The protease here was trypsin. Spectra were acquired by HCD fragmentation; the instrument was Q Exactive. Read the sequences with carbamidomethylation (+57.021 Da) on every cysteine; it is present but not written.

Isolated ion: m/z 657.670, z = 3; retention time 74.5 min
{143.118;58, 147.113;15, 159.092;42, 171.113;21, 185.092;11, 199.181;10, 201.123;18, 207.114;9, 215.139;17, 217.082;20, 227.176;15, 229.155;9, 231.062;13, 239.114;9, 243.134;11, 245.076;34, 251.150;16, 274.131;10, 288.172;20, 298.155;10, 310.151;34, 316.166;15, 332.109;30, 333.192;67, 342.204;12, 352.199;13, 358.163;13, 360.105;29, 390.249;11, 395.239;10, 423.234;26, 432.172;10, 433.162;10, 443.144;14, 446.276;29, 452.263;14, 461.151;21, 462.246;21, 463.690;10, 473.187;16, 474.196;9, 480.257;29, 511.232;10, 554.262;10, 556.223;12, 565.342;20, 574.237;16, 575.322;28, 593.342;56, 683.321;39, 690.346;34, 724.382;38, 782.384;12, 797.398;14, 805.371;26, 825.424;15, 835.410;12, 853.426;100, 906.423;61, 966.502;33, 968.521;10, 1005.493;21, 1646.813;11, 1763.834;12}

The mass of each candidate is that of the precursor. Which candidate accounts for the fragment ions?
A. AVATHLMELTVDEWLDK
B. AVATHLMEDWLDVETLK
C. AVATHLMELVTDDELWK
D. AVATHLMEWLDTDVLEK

Option: C; peptide: AVATHLMELVTDDELWK. Matched b and y ions by option: 10 for A, 6 for B, 14 for C and 6 for D.

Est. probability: 99%
Interpreted peaks: 143.118 -> a2, 147.113 -> y1, 159.092 -> W immonium, 171.113 -> b2, 201.123 -> internal VT, 215.139 -> internal EL-CO, 217.082 -> internal TD, 231.062 -> internal DD, 239.114 -> internal TH, 243.134 -> internal EL, 245.076 -> internal DE, 251.150 -> internal HL, 288.172 -> b6-H2O²⁺, 310.151 -> internal ATH, 316.166 -> y2-NH3, 332.109 -> internal TDD, 333.192 -> y2, 342.204 -> internal ELV, 352.199 -> internal THL, 358.163 -> internal DEL, 360.105 -> internal DDE, 423.234 -> internal ATHL, 446.276 -> y3, 452.263 -> a5, 461.151 -> internal TDDE, 462.246 -> b5-H2O, 473.187 -> internal DDEL, 480.257 -> b5, 511.232 -> internal HLME, 565.342 -> a6, 575.322 -> y4, 593.342 -> b6, 690.346 -> y5, 724.382 -> b7, 805.371 -> y6, 825.424 -> a8, 835.410 -> b8-H2O, 853.426 -> b8, 906.423 -> y7, 966.502 -> b9, 1005.493 -> y8